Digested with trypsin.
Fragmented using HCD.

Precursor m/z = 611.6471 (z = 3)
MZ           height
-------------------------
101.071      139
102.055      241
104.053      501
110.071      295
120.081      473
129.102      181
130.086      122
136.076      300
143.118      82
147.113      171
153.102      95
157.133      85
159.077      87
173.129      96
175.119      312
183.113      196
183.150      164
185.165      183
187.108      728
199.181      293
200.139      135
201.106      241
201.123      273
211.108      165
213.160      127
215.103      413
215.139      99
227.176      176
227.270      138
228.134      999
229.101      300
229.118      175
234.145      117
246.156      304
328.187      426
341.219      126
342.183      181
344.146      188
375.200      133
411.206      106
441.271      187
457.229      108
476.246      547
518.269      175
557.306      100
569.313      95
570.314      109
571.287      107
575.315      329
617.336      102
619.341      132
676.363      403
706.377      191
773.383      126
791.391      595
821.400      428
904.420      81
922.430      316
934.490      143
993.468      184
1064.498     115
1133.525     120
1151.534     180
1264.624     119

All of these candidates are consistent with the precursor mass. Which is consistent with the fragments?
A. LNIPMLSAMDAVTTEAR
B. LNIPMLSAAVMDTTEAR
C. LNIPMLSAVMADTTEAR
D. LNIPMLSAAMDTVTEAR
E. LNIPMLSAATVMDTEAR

D
Matched b and y ions by option: 12 for A, 12 for B, 11 for C, 15 for D and 12 for E.

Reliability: secure, 99%
Fragment matches:
228.134 b2
791.391 y7
476.246 y4
104.053 imm(M)
676.363 y6
575.315 y5
922.430 y8
175.119 y1
246.156 y2
229.101 PM internal
201.123 LS internal
102.055 imm(E)
201.106 PM-CO internal
183.113 LS-H2O internal
993.468 y9
342.183 IPM internal
1151.534 y11
211.108 b2-NH3
200.139 a2
375.200 y3
773.383 y7-H2O
341.219 b3
1133.525 y11-H2O
1264.624 y12
1064.498 y10
571.287 PMLSAA internal
557.306 y5-H2O
173.129 LS-CO internal
569.313 b5
159.077 SA internal
904.420 y8-H2O
Probably mixed in: DVLIVEDIIDSGNTLSK [z=3] - y1 147.113, b2 215.103, y2 234.145, b3 328.187, b4 441.271, y6 619.341, y7 706.377, y8 821.400, y9 934.490